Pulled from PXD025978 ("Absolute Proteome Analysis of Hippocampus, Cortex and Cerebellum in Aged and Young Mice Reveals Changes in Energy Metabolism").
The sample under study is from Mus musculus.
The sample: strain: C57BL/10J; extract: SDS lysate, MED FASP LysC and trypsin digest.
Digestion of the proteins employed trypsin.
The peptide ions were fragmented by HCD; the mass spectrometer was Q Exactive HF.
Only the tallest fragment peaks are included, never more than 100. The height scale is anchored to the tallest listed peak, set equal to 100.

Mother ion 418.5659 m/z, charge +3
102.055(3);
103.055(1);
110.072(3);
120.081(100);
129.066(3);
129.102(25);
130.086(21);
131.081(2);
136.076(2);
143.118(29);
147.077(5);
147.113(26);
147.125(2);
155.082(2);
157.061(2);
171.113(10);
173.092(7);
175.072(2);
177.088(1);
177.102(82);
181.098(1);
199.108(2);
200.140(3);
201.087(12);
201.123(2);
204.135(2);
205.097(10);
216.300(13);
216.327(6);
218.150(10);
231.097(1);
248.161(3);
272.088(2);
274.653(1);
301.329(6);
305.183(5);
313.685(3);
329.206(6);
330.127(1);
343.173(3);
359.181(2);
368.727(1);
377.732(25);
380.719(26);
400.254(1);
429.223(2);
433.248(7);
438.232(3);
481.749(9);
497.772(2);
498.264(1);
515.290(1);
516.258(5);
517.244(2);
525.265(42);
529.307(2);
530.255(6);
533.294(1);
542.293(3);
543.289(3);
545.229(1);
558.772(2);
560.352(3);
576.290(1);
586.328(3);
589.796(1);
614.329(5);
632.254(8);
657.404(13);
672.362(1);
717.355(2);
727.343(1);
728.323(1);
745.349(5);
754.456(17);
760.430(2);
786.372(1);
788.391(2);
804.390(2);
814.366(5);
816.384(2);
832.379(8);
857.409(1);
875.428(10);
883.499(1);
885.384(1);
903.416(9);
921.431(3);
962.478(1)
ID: AVAEEPPGLRSK, probability 99%
Modified residues: none | Explained intensity: 29% | Protein match: ATP-binding cassette sub-family F member 1 (Abcf1, Q6P542) | Protein positions: 163-174 | Order not fixed by the main ion series: A1-V2, A3-E4, G8-S11
Marked peaks: 147.113 is y1; 560.352 is y5; 657.404 is y6; 329.206 is y6 2+; 754.456 is y7; 377.732 is y7 2+; 883.499 is y8; 542.293 is y10 2+; 171.113 is b2; 129.102 is y1-H2O; 130.086 is y1-NH3; 368.727 is y7-H2O 2+; 433.248 is y8-H2O 2+; 497.772 is y9-H2O 2+; 498.264 is y9-NH3 2+; 143.118 is a2; 330.127 is int AEE; 102.055 is imm(E)